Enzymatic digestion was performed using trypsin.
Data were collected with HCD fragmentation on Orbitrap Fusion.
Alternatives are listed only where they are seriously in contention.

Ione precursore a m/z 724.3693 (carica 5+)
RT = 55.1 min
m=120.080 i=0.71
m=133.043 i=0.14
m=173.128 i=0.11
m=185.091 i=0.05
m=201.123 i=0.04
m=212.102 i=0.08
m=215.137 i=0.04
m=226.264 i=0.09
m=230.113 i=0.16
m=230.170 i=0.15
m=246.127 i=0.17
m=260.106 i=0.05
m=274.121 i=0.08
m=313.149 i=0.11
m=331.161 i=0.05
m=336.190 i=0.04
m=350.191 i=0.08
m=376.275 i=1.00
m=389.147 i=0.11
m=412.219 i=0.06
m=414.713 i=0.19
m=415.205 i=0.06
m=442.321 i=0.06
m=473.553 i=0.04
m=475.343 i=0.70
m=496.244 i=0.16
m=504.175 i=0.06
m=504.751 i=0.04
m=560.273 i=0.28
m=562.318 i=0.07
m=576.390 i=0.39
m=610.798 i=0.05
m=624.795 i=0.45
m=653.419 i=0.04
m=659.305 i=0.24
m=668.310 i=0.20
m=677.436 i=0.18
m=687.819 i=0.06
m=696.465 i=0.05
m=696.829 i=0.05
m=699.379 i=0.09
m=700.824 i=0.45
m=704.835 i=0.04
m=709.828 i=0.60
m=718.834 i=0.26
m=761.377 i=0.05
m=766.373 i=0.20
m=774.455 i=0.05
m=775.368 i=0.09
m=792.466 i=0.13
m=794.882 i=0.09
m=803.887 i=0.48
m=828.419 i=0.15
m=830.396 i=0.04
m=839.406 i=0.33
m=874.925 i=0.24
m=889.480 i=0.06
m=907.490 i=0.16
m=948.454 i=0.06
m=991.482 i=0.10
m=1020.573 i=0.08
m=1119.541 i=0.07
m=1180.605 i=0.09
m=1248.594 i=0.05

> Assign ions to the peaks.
{"y1": 376.275, "y2": 475.343, "y3": 576.390, "y4": 677.436, "y5": 792.466, "y6": 907.490, "y7": 1020.573, "y8": 1180.605, "b3": 562.318, "b4": 699.379, "b4^2": 350.191, "b5": 828.419, "b5^2": 414.713, "b6": 991.482, "b6^2": 496.244, "b7": 1119.541, "b7^2": 560.273, "b8^2": 624.795, "b9^2": 668.310, "b10^2": 718.834, "b12^2": 803.887, "b13^2": 839.406, "b14^2": 874.925, "b15^2": 948.454, "y5-18": 774.455, "y6-18": 889.480, "b9-18^2": 659.305, "b10-18^2": 709.828, "b11-18^2": 766.373, "b12-18^2": 794.882, "b13-18^2": 830.396, "TV-28 internal": 173.128, "TV internal": 201.123, "TQ-18 internal": 212.102, "TI internal": 215.137, "TQ internal": 230.113, "C(cam)L-28 internal": 246.127, "VC(cam) internal": 260.106, "C(cam)L internal": 274.121, "TQT-18 internal": 313.149, "TQT internal": 331.161, "C(cam)LD internal": 389.147, "C(cam)LDD internal": 504.175, "immonium F": 120.080, "immonium C(cam)": 133.043, "whole tag": 230.170}

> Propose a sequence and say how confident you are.
(tmt)-GQFHEYQESTIGAAFLTQTVC(cam)LDDTTVK(tmt) - high